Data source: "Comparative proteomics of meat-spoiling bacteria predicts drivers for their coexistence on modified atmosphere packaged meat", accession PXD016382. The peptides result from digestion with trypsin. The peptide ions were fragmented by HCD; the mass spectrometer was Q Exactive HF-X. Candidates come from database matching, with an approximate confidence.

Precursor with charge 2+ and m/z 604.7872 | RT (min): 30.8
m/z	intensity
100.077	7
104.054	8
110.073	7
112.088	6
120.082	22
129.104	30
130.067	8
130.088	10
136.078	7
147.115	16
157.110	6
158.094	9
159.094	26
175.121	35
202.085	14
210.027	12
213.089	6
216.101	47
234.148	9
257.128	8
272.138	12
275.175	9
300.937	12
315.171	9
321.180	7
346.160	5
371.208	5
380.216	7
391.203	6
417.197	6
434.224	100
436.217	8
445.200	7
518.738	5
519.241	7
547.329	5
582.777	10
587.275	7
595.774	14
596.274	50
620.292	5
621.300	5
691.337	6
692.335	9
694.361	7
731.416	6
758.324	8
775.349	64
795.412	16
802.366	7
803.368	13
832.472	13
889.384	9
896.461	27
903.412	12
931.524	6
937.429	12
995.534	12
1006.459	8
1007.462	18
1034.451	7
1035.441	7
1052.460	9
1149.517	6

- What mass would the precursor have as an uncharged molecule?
  1207.560 Da, i.e. (m/z − 1.00728) × 2.

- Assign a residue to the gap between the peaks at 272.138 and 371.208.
  The gap amounts to 99.070; the matching residue is valine (V) at residue mass 99.068.

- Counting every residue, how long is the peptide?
  11 residues in total.

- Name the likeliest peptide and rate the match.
  RDVTGMDAGMR [99%]

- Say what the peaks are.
  434.224 → y4
775.349 → b7
596.274 → p-NH3(2+)
175.121 → y1
595.774 → p-H2O(2+)
272.138 → b2
903.412 → b9
937.429 → y9
1052.460 → y10
158.094 → y1-NH3
758.324 → b7-NH3
1006.459 → a10
104.054 → M immonium
1034.451 → b10
1035.441 → y10-NH3
157.110 → y1-H2O
417.197 → y4-NH3
112.088 → R-NH3 immonium
371.208 → b3
346.160 → y3-NH3

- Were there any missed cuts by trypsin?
  1 found, after R1.